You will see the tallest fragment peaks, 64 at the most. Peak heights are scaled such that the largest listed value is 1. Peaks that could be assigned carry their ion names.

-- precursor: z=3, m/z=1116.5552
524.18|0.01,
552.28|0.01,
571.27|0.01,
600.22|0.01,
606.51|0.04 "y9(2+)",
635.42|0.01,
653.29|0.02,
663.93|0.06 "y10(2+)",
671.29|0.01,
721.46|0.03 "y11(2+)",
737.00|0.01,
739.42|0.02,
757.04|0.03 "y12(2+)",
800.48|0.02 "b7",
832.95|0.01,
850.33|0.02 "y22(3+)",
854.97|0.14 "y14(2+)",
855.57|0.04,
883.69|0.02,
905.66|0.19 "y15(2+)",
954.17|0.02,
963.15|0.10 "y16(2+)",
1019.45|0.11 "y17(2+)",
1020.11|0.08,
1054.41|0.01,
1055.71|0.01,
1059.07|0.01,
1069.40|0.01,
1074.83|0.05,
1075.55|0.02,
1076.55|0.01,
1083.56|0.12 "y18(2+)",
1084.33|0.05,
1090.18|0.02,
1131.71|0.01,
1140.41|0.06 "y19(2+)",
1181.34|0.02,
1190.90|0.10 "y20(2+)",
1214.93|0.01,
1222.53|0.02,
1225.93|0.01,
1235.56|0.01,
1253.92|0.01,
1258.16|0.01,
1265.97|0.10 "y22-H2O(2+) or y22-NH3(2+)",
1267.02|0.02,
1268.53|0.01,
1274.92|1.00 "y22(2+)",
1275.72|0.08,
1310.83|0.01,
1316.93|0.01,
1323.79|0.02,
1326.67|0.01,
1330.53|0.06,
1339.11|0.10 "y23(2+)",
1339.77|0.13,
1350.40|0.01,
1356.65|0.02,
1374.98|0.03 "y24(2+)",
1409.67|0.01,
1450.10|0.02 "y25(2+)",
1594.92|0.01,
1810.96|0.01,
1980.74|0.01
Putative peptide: FTLSC(triox)AEPATLQLDTPVADDRWHMVLLTR
Chance of being right: 85%
PTMs: trioxidation on C5
Intensity explained: 69%
Observed mass: 3346.644 Da
Stretches of unproven order: F1-S4, P8-A9, P16-V17, R21-R29

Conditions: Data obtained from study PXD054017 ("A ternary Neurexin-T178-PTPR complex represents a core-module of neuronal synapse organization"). The study covers Mus musculus and Rattus norvegicus. Recorded for this sample: material: brain membrane fraction; treatment: affinity purification with anti-NRX1-3; method: Orbitrap Elite, CID top10. Proteins were subjected to digestion with trypsin. The method of fragmentation was CID. Fragments were measured at unit resolution, so match them within 0.5 m/z.